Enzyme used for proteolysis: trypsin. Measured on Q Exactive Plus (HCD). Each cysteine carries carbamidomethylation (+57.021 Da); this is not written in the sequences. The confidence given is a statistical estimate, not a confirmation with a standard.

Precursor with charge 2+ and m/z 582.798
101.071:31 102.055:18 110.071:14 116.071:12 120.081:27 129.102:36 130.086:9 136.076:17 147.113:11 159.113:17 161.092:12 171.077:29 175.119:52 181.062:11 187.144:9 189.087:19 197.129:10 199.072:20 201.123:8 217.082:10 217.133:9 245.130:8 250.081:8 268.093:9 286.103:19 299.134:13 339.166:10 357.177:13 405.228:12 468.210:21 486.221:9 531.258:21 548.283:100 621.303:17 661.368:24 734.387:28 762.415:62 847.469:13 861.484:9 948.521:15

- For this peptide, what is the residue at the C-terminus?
  Arginine (R)

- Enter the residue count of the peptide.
  10 residues.

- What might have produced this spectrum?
  ESSVTIPFER
Assignment confidence: 0.99

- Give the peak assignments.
  548.283 -> y4, 762.415 -> y6, 175.119 -> y1, 120.081 -> Imm-F, 661.368 -> y5, 531.258 -> y4-NH3, 199.072 -> b2-H2O, 189.087 -> a2, 286.103 -> b3-H2O, 102.055 -> a1, 948.521 -> y8, 217.082 -> b2, 861.484 -> y7, 486.221 -> b5-H2O, 217.133 -> internal-PF-CO, 201.123 -> internal-VT, 245.130 -> internal-PF

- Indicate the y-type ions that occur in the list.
  y1, y4, y5, y6, y7 and y8.

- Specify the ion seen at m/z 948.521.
  m/z 948.521 corresponds to y8, i.e. the last 8 residues (SVTIPFER), charge 1+.

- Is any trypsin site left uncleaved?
  No missed cleavages.